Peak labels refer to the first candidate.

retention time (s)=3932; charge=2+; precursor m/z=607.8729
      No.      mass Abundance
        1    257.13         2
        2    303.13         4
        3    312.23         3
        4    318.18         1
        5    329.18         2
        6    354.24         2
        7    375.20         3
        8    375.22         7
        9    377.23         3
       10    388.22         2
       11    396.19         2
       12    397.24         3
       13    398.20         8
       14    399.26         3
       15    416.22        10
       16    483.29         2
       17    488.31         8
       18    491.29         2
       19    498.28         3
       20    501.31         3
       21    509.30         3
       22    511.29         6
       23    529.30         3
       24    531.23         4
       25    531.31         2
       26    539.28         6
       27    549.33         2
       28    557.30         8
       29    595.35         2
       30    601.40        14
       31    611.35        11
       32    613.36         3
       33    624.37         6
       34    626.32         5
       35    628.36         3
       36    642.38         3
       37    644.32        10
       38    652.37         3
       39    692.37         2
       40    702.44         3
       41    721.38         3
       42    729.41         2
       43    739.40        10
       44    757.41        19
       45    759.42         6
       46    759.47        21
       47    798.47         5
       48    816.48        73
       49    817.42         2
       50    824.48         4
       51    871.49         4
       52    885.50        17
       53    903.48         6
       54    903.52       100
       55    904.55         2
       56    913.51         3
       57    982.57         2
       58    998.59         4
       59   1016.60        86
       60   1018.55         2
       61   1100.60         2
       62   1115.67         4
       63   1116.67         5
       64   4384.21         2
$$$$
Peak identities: 375.22 -> y3, 488.31 -> y4, 601.40 -> y5, 702.44 -> y6, 759.47 -> y7, 816.48 -> y8, 903.52 -> y9, 1016.60 -> y10, 1115.67 -> y11, 312.23 -> b3, 399.26 -> b4, 798.47 -> y8-H2O, 885.50 -> y9-H2O, 998.59 -> y10-H2O, 549.33 -> y11-H2O 2+, 303.13 -> int SGGT, 329.18 -> int GGTL, 1116.67 -> y11 13C
Peptide call: VVLSGGTLLDLK [confident, 99%]
Precursor error: +2.5 ppm; Explained intensity: 65%; Bond coverage: 9 of 11; Residues the ladder does not order: D10-K12

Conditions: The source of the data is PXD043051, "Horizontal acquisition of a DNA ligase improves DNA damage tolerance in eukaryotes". Origin (species): Adineta vaga. Conditions of this sample: material: whole animal soluble protein extract. The protein sample was treated with trypsin for digestion. Source instrument: timsTOF Pro.